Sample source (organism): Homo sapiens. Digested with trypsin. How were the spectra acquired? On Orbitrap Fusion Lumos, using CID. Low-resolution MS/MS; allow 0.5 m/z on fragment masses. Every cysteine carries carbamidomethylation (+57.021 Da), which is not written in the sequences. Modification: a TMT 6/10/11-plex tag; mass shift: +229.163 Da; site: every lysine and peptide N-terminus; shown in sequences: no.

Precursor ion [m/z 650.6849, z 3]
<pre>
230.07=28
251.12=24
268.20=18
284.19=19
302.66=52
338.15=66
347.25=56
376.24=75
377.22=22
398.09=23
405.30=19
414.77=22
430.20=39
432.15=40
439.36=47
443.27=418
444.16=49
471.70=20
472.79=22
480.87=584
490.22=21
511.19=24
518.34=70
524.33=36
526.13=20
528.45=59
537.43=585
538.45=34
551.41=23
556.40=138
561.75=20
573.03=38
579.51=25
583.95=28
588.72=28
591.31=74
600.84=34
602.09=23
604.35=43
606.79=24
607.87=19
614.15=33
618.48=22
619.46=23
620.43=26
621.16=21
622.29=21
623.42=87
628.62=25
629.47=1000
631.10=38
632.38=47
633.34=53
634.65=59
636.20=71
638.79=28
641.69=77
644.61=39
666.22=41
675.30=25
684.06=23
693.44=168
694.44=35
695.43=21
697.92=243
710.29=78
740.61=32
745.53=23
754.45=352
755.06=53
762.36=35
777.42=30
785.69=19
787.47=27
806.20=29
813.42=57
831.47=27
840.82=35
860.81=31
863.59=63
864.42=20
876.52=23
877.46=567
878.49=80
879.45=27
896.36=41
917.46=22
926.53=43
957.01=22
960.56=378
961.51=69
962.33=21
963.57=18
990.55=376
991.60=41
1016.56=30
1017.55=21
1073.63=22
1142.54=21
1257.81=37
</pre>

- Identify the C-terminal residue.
  Arginine, written R.

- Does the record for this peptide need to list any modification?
  Yes, specifically oxidation on M4.

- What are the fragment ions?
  {"443.27": "y5", "556.40": "y6", "693.44": "y7", "863.59": "y9", "960.56": "y10", "480.87": "y10++", "1073.63": "y11", "537.43": "y11++", "604.35": "b4", "762.36": "b6", "877.46": "b7", "990.55": "b8", "629.47": "b11++", "697.92": "b12++", "754.45": "b13++", "831.47": "b15++", "444.16": "y5 iso1", "694.44": "y7 iso1", "864.42": "y9 iso1", "878.49": "b7 iso1", "961.51": "y10 iso1", "991.60": "b8 iso1"}

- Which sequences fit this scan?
  AVGM[Oxidation]ASDIPGLHLPGGGR (0.99)

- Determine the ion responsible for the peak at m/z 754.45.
  The signal at m/z 754.45 corresponds to b13++, namely the first 13 residues (AVGMASDIPGLHL), charge 2+.

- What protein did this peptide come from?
  Golgi-specific brefeldin A-resistance guanine nucleotide exchange factor 1 (GBF1, Q92538), residues 635 to 652.

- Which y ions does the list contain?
  y5, y6, y7, y9, y10 and y11.

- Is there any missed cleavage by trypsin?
  The peptide contains none.